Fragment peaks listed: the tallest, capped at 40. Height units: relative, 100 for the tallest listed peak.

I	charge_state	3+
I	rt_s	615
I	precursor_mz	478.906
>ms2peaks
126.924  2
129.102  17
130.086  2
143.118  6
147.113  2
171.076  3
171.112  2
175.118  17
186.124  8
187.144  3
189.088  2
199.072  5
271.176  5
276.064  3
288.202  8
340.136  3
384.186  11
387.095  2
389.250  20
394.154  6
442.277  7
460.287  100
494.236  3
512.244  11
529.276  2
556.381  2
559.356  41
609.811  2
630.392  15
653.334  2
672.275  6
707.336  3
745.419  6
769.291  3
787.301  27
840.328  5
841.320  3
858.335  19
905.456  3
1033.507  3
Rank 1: ESGKQC[+57.0215]DAVATLR - 99%
Modified residues: carbamidomethylation on C6
Molecular formula: C57H99N19O22S
Theoretical neutral mass: 1433.6933 Da
Order not shown by the fragments: G3-K4
What each peak is:
143.118  internal-AV-CO
171.112  internal-AV
175.118  y1
186.124  y3-H2O++
189.088  a2
199.072  b2-H2O
271.176  y2-NH3
276.064  internal-C[+57.0215]D
288.202  y2
384.186  b4-H2O
389.250  y3
394.154  b7-H2O++
442.277  y4-H2O
460.287  y4
512.244  b5-H2O
559.356  y5
609.811  y11++
630.392  y6
653.334  y12++
672.275  b6-H2O
745.419  y7
787.301  b7-H2O
858.335  b8-H2O
905.456  y8
1033.507  y9

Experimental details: The protease used was trypsin. Fragmentation technique: HCD.